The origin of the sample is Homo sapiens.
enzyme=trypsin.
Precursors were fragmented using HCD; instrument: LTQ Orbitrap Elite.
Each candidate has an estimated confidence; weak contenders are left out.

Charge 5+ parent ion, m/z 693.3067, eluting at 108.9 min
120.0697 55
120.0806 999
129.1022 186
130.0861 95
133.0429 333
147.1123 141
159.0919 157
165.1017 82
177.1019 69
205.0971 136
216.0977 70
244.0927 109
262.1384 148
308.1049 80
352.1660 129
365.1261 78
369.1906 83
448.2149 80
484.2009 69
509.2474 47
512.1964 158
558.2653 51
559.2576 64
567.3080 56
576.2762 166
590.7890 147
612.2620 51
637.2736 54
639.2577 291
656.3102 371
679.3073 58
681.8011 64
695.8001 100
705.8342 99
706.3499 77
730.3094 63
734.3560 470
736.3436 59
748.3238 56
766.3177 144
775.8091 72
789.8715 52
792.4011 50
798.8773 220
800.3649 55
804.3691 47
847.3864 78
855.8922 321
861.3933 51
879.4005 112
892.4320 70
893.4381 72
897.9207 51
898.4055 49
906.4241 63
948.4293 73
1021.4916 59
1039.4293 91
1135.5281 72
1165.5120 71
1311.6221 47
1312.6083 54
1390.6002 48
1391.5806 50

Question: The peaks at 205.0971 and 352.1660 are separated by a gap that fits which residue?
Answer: Measured gap 147.0689 versus residue mass 147.0684: a match to phenylalanine (F).

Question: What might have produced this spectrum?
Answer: FGFC[Carbamidomethyl]PMAAHEEIC[Carbamidomethyl]TTNEGVMYRIGDQWDK - 99%

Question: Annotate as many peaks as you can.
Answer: 147.1123 y1; 262.1384 y2; 448.2149 y3; 576.2762 y4; 748.3238 y6; 590.7890 y9^2+; 1311.6221 y10; 656.3102 y10^2+; 705.8342 y11^2+; 734.3560 y12^2+; 798.8773 y13^2+; 855.8922 y14^2+; 906.4241 y15^2+; 205.0971 b2; 352.1660 b3; 512.1964 b4; 639.2577 b11^2+; 1390.6002 b12; 695.8001 b12^2+; 775.8091 b13^2+; 129.1022 y1-18; 130.0861 y1-17; 216.0977 y3-17^2+; 558.2653 y4-18; 559.2576 y4-17; 730.3094 y6-18; 789.8715 y13-18^2+; 847.3864 y14-17^2+; 897.9207 y15-17^2+; 948.4293 y16-17^2+; 177.1019 a2; 484.2009 a4; 244.0927 int. NE; 308.1049 int. FC[Carbamidomethyl]; 365.1261 int. GFC[Carbamidomethyl]; 637.2736 int. PMAAHE; 120.0806 immonium F; 133.0429 immonium C(cam); 159.0919 immonium W

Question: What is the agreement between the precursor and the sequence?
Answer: Compared with the calculated m/z (693.3060), the error amounts to +1.0 ppm.